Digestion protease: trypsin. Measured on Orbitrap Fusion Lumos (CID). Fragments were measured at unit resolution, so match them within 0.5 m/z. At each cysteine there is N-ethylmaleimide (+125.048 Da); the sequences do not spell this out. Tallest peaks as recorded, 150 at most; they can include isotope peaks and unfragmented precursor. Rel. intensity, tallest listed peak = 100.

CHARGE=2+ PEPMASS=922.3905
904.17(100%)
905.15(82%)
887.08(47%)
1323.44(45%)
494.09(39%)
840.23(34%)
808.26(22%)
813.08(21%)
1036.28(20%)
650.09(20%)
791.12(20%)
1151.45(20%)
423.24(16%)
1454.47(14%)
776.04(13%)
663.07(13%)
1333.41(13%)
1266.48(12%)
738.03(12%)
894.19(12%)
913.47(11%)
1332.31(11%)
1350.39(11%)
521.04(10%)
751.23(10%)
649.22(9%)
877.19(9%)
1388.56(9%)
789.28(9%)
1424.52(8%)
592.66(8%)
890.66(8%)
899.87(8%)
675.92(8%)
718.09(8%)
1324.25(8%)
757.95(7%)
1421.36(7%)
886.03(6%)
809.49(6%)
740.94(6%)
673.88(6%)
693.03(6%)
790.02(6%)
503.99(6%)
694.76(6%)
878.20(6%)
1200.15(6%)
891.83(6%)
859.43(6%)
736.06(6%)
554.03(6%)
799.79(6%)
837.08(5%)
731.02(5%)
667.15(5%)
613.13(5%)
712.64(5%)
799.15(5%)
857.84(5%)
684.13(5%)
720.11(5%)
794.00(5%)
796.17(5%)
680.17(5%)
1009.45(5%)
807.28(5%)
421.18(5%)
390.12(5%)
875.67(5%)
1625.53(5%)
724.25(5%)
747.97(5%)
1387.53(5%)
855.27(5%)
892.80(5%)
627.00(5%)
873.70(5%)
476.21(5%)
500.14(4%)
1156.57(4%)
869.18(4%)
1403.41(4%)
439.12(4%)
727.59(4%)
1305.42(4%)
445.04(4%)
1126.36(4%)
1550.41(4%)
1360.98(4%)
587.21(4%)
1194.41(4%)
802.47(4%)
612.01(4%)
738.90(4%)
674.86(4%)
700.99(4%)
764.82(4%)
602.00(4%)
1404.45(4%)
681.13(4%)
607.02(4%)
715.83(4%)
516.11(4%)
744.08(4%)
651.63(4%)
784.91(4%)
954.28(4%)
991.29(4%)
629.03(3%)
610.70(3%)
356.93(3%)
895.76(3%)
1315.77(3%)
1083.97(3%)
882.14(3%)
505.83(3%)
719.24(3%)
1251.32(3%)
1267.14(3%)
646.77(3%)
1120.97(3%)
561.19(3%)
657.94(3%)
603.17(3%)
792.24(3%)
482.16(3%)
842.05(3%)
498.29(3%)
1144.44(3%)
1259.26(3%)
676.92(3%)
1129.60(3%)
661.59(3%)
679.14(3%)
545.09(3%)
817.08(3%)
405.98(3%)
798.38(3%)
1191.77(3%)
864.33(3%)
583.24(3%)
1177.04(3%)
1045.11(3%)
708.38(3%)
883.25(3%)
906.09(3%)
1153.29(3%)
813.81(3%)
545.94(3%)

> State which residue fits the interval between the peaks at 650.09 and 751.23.
The gap equals 101.14 and corresponds to threonine (T), which has a residue mass of 101.05.

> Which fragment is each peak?
423.24: y3, 494.09: y4, 650.09: y6, 751.23: y7, 1151.45: y10, 1266.48: y11, 1323.44: y12, 1454.47: y13, 1625.53: y15, 813.08: y15^2, 887.08: y16^2, 390.12: b4, 521.04: b5, 1194.41: b11, 1251.32: b12, 1350.39: b13, 1421.36: b14, 1305.42: y12-18, 503.99: b5-17, 561.19: b6-17, 791.12: b8-17, 1332.31: b13-18, 1333.41: b13-17, 1403.41: b14-18, 808.26: y8 or b8, 1036.28: y9 or b9, 913.47: precursor-18^2, 792.24: b8-17+i, 1324.25: y12+i

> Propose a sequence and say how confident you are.
AFGNMGDDCGTGVAFTR (high)